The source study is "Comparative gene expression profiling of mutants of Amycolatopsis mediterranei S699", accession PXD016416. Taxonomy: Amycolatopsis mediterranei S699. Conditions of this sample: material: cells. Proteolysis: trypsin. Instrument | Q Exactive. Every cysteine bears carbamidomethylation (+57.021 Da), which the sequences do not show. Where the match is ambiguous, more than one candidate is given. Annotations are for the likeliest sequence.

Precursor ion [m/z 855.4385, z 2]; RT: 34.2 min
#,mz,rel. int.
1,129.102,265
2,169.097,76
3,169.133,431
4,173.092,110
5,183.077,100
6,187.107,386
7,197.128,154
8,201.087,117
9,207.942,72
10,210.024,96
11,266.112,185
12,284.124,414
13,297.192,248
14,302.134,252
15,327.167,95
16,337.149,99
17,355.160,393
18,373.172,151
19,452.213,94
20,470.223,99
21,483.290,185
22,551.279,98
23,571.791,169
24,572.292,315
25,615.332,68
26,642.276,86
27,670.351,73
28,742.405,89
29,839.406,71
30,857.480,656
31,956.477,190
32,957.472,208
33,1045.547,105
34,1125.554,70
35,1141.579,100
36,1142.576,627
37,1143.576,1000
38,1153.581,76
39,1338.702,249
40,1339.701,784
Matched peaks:
  169.097 y2-H2O
  173.092 a2
  183.077 b2-H2O
  187.107 y2
  201.087 b2
  284.124 b3-H2O
  297.192 y3-H2O
  302.134 b3
  355.160 b4-H2O
  373.172 b4
  452.213 b5-H2O
  470.223 b5
  483.290 y5
  551.279 b6-H2O
  742.405 y8
  1141.579 y12
First choice: EATAPVPSTNGTTPAKPA (90%)
Calculated mass: 1708.8632 Da
Intensity explained: 32%
Bond coverage: 8 of 17
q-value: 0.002
Precursor neutral mass: 1708.862 Da
Cleavage: one end was not made by the enzyme
Stretches of unproven order: E1-A2, P7-N10, G11-T13, P14-K16, P17-A18